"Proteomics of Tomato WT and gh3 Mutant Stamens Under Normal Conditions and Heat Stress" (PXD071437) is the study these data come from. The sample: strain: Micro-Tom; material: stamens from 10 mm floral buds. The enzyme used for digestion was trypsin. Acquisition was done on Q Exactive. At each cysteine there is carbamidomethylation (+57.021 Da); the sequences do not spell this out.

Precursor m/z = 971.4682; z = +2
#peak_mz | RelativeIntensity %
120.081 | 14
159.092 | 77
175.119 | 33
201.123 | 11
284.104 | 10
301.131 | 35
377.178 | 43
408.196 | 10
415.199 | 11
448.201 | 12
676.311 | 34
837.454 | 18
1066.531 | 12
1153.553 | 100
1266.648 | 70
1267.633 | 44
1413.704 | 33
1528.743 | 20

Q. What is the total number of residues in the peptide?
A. Peptide length = 16 residues.

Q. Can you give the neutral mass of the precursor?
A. Result 1940.922 Da; calc: (m/z − 1.00728) × 2.

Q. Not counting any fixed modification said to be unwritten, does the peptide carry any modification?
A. No, nothing to report.

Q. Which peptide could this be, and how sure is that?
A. DIWNFISNDTFLVSDR, probability 0.99

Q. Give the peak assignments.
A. 120.081 imm F, 159.092 imm W, 175.119 y1, 201.123 a2, 301.131 internal WN, 377.178 y3, 415.199 b3, 448.201 internal WNF, 676.311 b5, 837.454 y7, 1066.531 y9, 1153.553 y10, 1266.648 y11, 1413.704 y12

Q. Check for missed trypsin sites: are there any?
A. Zero missed sites.

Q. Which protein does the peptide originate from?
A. Acetyl-coenzyme A carboxylase carboxyl transferase subunit beta, chloroplastic (accD, Q2MI91), residues 59 to 74.

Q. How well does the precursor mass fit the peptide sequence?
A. With a calculated m/z of 971.4707, the error comes to -2.6 ppm.